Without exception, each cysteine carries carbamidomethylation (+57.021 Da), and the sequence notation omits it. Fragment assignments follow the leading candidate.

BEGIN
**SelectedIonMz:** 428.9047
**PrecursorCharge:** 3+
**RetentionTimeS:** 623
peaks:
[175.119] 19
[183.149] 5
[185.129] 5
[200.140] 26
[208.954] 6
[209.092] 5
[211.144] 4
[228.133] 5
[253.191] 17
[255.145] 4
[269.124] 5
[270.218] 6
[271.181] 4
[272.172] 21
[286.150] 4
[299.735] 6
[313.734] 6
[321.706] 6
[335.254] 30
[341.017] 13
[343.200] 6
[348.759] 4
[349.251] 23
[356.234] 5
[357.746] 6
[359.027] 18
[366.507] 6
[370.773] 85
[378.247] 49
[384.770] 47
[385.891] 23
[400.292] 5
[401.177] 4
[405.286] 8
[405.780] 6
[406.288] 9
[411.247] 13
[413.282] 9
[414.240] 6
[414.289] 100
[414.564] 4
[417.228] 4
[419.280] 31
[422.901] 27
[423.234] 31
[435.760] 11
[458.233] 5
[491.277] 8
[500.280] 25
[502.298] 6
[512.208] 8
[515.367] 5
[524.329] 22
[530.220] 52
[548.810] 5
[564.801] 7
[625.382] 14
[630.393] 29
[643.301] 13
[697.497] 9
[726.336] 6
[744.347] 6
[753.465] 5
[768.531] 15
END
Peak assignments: y_1 +R at 175.119, y_2 +P at 272.172, y_4++ +LR at 271.181, y_5++ +T at 321.706, y_6++ +L at 378.247, y_7++ +D at 435.760, y_8++ +E at 500.280, y_9+++ +R at 385.891, b_2 +ER at 286.150, b_4 +ED at 530.220, b_5 +L at 643.301, b_6 +T at 744.347, y_2-NH3 at 255.145, y_3-NH3 at 411.247, y_4-NH3 at 524.329, y_5-NH3 at 625.382, y_8-H2O++ at 491.277, b_2-NH3 at 269.124, b_4-H2O at 512.208, b_6-H2O at 726.336, parent-H2O+++ at 422.901, internal RED at 401.177, parent-H2O+++ 13C at 423.234
Interpretation: EREDLTLRPR (confidence 99%)
Elemental formula: C53H93N19O18
Monoisotopic mass: 1283.6946 Da
Intensity explained: 38%
Measured neutral mass: 1283.692 Da
Order taken from the database: L7-R8

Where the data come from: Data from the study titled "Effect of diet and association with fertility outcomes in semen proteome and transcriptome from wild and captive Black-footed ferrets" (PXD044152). The biological material was derived from Mustela nigripes. Experimental condition: material: semen (pooled by diet group); method: C18 nanoLC 60 min, Orbitrap Exploris 480, data-dependent acquisition. enzyme=trypsin.